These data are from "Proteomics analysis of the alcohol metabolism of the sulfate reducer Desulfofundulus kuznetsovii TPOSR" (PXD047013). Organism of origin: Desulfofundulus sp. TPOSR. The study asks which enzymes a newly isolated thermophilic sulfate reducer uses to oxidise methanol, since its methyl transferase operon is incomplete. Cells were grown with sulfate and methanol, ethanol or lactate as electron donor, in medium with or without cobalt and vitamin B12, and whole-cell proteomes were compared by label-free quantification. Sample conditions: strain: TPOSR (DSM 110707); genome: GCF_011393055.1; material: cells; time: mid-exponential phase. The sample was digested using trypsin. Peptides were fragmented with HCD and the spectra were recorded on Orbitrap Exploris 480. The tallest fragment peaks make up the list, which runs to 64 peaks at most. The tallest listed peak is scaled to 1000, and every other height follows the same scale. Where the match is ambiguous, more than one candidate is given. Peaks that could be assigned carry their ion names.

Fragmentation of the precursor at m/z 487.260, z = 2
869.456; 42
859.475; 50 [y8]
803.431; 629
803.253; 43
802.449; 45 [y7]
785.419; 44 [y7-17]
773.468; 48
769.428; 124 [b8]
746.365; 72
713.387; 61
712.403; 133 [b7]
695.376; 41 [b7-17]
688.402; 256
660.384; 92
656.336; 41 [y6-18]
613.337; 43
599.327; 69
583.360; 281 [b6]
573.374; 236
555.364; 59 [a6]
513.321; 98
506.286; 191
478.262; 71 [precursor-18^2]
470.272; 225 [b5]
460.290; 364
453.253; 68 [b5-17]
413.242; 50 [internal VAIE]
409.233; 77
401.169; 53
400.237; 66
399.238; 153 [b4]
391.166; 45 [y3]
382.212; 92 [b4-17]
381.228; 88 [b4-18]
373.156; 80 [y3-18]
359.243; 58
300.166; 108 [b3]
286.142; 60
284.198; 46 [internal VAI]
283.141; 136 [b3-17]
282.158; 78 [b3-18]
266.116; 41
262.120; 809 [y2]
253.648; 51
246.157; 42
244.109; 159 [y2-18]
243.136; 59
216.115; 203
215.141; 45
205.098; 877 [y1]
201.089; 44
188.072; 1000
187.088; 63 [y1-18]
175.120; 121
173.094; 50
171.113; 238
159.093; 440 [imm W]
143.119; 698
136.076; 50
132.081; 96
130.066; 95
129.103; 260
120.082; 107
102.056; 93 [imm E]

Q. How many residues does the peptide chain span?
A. The peptide has 9 residues.

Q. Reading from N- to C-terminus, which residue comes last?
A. Tryptophan, symbol W.

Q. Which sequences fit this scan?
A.
1. NGKVAIEGW, 99%